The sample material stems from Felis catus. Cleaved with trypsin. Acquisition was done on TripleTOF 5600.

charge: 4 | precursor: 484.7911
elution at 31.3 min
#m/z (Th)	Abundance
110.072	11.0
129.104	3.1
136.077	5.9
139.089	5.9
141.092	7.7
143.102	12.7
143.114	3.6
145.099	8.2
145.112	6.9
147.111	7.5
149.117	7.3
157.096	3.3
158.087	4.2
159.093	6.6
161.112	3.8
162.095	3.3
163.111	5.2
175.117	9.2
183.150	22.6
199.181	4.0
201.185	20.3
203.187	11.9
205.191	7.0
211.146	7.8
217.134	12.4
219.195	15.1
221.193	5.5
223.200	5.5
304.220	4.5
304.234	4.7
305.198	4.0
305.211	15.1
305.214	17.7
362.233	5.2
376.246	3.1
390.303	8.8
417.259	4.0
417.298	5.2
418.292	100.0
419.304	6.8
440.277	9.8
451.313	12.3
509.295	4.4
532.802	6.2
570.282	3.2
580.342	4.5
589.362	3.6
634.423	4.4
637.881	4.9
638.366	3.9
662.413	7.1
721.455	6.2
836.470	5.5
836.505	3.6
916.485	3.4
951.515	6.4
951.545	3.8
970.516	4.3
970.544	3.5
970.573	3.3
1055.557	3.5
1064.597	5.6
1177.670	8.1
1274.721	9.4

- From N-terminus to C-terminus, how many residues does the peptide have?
  Number of residues: 11.

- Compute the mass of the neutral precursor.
  Taking the proton mass 1.00728 off the m/z and then multiplying by 4 gives 1935.135 Da.

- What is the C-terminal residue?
  Arginine (R)

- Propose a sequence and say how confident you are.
  (+304.21)-LPFPIIDDK(+304.21)NR - 0.99

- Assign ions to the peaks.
  y1 = 175.117, y3 = 721.455, y4 = 836.505, y5 = 951.515, y6 = 1064.597, y6 2+ = 532.802, y7 = 1177.670, y8 = 1274.721, y8 2+ = 637.881, b1 = 418.292, b3 = 662.413, y7-H2O 2+ = 580.342, a1 = 390.303, a3 = 634.423, tag ion = 305.211

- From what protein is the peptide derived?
  Peroxiredoxin-6 (PRDX6, A0ABI7WE97), residues 120 to 130.

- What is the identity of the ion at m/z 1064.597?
  Peak m/z 1064.597 -> y6: the last 6 residues (IDDKNR), charge 1+.

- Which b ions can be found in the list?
  b1 and b3.